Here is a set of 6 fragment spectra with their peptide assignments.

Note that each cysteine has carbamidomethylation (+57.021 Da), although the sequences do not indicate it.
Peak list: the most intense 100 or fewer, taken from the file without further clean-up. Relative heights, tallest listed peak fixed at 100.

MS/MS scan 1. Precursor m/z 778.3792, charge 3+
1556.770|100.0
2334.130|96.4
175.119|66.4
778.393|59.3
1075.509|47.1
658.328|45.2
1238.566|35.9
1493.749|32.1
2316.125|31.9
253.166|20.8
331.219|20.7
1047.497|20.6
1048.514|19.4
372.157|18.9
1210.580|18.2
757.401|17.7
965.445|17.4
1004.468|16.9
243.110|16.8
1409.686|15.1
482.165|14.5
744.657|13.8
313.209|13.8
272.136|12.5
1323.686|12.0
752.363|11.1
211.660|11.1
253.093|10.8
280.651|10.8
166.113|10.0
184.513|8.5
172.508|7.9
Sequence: LRVCEVCSAYLGLHDNDRR (90%)
Interpreted peaks:
y2^2: 166.113
y1: 175.119
int HD: 253.093
b2-NH3: 253.166
y4-NH3^2: 272.136
y4^2: 280.651
y2-H2O: 313.209
y2: 331.219
int HDND: 482.165
b5: 658.328
b13-H2O^2: 752.363
b6: 757.401
y8-NH3: 965.445
b8: 1004.468
b9: 1075.509
b10: 1238.566

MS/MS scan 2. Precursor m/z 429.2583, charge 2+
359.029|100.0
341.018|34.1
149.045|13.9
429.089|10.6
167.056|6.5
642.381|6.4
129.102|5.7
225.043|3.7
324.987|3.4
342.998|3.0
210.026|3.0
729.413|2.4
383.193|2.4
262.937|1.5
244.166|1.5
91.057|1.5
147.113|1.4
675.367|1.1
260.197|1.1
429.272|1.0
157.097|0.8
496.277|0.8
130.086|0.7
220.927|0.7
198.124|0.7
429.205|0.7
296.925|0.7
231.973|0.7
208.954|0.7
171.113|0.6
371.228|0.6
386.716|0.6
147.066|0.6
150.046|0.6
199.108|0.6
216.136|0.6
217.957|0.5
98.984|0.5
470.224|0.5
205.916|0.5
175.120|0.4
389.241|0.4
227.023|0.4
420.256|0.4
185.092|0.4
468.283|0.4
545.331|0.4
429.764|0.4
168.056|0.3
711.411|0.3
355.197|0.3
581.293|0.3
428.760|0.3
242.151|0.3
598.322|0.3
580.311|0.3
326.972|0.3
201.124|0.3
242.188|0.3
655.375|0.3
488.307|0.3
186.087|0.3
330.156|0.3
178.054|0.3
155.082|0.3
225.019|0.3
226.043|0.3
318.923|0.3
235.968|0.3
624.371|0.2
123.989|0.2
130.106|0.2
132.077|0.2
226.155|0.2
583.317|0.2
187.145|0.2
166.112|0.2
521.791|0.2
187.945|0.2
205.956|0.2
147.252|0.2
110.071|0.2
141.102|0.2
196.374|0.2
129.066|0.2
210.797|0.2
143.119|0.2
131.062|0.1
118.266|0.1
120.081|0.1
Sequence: KSPGVEIK (90%)
Interpreted peaks:
y1-H2O: 129.102
y1-NH3: 130.086
y1-H2O isotope: 130.106
y1: 147.113
b2-H2O: 198.124
b2-NH3: 199.108
b2: 216.136
y2-H2O: 242.188
y2: 260.197
y3-H2O: 371.228
y3: 389.241
precursor-H2O^2: 420.256
y4: 488.307
y5: 545.331
b6-H2O: 580.311
b6-NH3: 581.293
b6: 598.322
y6-H2O: 624.371
y6: 642.381
b7: 711.411
y7: 729.413

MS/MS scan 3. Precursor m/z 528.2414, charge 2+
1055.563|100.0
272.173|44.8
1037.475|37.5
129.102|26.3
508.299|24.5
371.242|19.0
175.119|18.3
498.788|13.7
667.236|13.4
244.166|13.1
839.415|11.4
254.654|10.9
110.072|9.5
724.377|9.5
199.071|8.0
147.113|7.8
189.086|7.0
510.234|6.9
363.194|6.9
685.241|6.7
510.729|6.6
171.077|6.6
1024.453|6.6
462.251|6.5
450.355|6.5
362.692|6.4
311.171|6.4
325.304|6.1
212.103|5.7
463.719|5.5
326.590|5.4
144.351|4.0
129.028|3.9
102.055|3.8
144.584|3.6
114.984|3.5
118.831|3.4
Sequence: ESDSEHVPR (99%)
Interpreted peaks:
a1: 102.055
immonium H: 110.072
y1: 175.119
a2: 189.086
b2-H2O: 199.071
y4^2: 254.654
y2: 272.173
y6^2: 362.692
y3: 371.242
y8^2: 463.719
y4: 508.299
b6-H2O: 667.236
b6: 685.241
y6: 724.377
y7: 839.415

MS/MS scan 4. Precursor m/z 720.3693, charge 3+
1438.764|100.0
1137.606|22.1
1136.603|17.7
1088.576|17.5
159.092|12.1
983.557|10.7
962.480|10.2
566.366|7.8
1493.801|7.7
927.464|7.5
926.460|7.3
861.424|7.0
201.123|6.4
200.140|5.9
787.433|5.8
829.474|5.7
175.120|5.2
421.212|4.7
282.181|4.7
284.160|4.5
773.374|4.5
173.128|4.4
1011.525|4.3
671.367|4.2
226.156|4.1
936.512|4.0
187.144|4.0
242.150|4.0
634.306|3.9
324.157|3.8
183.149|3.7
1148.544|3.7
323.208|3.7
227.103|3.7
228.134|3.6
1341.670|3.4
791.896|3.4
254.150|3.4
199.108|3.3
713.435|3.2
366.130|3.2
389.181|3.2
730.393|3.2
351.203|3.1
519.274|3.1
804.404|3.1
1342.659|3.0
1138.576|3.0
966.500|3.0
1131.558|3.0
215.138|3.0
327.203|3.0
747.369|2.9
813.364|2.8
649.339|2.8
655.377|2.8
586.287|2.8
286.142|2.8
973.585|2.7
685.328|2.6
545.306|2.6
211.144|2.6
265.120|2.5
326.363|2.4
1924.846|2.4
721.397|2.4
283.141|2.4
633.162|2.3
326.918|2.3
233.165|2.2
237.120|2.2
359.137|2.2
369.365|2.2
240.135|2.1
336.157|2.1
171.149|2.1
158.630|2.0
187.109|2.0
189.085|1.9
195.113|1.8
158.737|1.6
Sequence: NLVVKDDNIWTGGLDACLR (99%)
Interpreted peaks:
immonium W: 159.092
y1: 175.120
a2: 200.140
b2: 228.134
b3: 327.203
y4: 519.274
y5: 634.306
y6: 747.369
y7: 804.404
y8: 861.424
b17-H2O^2: 927.464
y9: 962.480
y17^2: 966.500
y10: 1148.544

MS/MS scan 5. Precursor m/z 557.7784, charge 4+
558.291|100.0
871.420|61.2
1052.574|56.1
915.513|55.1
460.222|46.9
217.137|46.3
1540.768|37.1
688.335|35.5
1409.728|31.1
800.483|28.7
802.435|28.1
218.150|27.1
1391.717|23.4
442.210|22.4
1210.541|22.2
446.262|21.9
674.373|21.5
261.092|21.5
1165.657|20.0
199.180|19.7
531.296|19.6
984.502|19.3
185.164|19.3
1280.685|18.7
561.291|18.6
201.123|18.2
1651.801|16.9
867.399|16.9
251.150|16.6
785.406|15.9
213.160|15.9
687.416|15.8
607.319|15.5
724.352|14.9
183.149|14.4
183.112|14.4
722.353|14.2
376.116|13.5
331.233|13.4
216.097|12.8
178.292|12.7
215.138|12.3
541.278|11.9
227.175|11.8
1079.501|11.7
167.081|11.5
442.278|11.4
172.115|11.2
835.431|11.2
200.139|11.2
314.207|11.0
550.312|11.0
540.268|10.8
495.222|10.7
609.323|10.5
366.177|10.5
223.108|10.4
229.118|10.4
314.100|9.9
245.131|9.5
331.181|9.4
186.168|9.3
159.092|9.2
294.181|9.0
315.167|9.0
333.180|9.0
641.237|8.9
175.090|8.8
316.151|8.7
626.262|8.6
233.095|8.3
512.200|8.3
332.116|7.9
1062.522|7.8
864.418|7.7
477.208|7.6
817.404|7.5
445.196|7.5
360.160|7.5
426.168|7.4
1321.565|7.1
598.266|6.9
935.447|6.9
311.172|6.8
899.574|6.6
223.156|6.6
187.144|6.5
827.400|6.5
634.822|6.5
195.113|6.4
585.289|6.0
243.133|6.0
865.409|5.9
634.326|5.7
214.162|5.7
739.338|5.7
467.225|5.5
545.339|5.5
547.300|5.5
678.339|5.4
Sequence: KAMEVEMEDLHLQIDDIAK (99%)
Interpreted peaks:
b2-NH3: 183.112
b2: 200.139
y2-NH3: 201.123
y2: 218.150
int LH-CO: 223.156
int EV: 229.118
int ME-CO: 233.095
int LH: 251.150
int ME: 261.092
y3-NH3: 314.207
b3: 331.181
y3: 331.233
int MEV: 360.160
int DLH: 366.177
int MED: 376.116
b4-H2O: 442.210
y4: 446.262
b4: 460.222
int EDLH: 495.222
b5-H2O: 541.278
y5: 561.291
y6: 674.373
b6: 688.335
y7-NH3: 785.406
y7: 802.435
y8: 915.513
y9: 1052.574
y10: 1165.657
y11: 1280.685
y12-H2O: 1391.717
y12: 1409.728
y13: 1540.768
y14-H2O: 1651.801

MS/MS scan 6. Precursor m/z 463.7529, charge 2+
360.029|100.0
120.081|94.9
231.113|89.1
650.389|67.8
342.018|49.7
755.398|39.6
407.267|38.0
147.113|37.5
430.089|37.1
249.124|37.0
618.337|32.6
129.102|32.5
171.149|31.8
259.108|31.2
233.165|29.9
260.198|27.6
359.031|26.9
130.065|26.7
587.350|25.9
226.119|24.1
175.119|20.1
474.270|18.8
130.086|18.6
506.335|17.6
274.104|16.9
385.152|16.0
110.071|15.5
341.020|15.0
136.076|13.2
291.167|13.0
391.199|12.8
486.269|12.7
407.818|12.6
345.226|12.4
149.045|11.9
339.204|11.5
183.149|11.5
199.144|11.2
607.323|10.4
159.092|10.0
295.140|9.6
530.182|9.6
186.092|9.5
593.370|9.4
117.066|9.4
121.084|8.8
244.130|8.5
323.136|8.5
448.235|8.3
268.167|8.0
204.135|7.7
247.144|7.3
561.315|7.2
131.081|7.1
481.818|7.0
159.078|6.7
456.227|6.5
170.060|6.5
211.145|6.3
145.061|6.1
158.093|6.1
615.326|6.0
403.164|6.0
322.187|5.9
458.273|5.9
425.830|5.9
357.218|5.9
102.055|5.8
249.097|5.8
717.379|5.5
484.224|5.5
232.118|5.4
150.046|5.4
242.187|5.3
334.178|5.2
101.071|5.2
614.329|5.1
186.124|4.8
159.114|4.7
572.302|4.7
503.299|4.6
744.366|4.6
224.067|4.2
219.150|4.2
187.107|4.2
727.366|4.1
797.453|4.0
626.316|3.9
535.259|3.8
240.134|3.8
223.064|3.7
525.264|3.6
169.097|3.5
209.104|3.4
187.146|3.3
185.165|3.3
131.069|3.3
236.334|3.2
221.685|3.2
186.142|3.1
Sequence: EFGSVFLK (99%)
Interpreted peaks:
a1: 102.055
immonium F: 120.081
immonium F isotope: 121.084
y1-H2O: 129.102
y1-NH3: 130.086
y1: 147.113
int GSV-H2O: 226.119
y2-H2O: 242.187
int GSV: 244.130
a2: 249.124
b2-H2O: 259.108
y2: 260.198
int SVF: 334.178
int FGSV: 391.199
b4-H2O: 403.164
y3: 407.267
y4: 506.335
y5: 593.370
y6: 650.389
y7: 797.453

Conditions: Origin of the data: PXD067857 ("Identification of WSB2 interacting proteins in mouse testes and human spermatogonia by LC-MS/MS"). Species listed for the study: Homo sapiens and Mus musculus. The sample was digested using trypsin. Which instrument? Orbitrap Fusion Lumos. Note that fragments of known charge are reported as if singly charged.